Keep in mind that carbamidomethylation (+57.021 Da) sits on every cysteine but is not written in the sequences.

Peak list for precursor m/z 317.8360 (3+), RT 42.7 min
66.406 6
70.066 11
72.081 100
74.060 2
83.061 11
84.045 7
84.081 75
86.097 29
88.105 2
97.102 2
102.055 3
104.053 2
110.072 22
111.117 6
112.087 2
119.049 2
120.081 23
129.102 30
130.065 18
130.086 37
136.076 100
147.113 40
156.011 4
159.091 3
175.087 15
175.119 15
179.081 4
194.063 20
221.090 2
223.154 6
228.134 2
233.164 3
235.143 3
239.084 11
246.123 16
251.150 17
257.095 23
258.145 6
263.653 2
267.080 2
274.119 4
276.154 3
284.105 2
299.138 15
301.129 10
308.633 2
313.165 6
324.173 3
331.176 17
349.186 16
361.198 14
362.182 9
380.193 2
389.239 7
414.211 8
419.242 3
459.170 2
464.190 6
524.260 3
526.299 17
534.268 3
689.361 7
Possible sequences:
#1 VYYHLEK - 99%
Modified residues: none | Formula: C46H66N10O12 | Monoisotopic mass: 950.4862 Da | Precursor mass error: +0.0 ppm | Share of listed intensity explained: 65% | Source protein: 26S proteasome regulatory subunit RPN2, putative (PBANKA_1329700, A0A509ANM5) | Location: 78-84 | Observed mass: 950.486 Da | Order not shown by the fragments: V1-Y2
Identified fragments:
immonium V: 72.081
y1++: 74.060
immonium E-H2O: 84.045
immonium K-NH3: 84.081
immonium L/I: 86.097
immonium E: 102.055
immonium H: 110.072
y1-H2O: 129.102
y1-NH3: 130.086
immonium Y: 136.076
y1: 147.113
int HL-CO: 223.154
a2: 235.143
int HL: 251.150
y2-H2O: 258.145
y4++: 263.653
y2: 276.154
int YH: 301.129
int HLE-H2O: 362.182
int HLE: 380.193
y3: 389.239
int YHL: 414.211
int YYH: 464.190
y4: 526.299
y5: 689.361

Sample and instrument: Digest: trypsin. These spectra were measured on Q Exactive Plus.